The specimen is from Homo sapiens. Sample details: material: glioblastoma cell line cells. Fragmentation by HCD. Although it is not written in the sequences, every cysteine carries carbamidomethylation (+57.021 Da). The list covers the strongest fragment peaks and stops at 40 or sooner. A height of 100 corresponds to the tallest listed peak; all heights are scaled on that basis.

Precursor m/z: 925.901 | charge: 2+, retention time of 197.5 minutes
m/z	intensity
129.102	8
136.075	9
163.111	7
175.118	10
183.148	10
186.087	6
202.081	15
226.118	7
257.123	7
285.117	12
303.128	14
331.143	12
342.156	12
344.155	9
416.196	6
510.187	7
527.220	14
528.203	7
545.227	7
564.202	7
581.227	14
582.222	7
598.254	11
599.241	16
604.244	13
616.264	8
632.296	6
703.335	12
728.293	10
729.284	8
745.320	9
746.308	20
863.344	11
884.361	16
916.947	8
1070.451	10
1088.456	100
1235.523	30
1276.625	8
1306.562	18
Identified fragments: 342.156 (y2 +HW) | 604.244 (y4 +FD) | 863.344 (y6 +CV) | 1088.456 (y8 +PQ) | 1235.523 (y9 +F) | 1306.562 (y10 +A) | 202.081 (b2 +SN) | 303.128 (b3 +T) | 545.227 (b6 +GGQ) | 616.264 (b7 +A) | 1070.451 (y8-H2O) | 285.117 (b3-H2O) | 527.220 (b6-H2O) | 528.203 (b6-NH3) | 598.254 (b7-H2O) | 599.241 (b7-NH3) | 745.320 (b8-H2O) | 746.308 (b8-NH3) | 186.087 (int. GQ) | 226.118 (int. PQ) | 257.123 (int. GQA) | 344.155 (int. TGGQ)
Putative peptide: SNTGGQAFPQCVFDHW
Posterior probability: 99%
Monoisotopic mass: 1849.7842 Da | Bond coverage: 8 of 15 | Precursor neutral mass: 1849.787 Da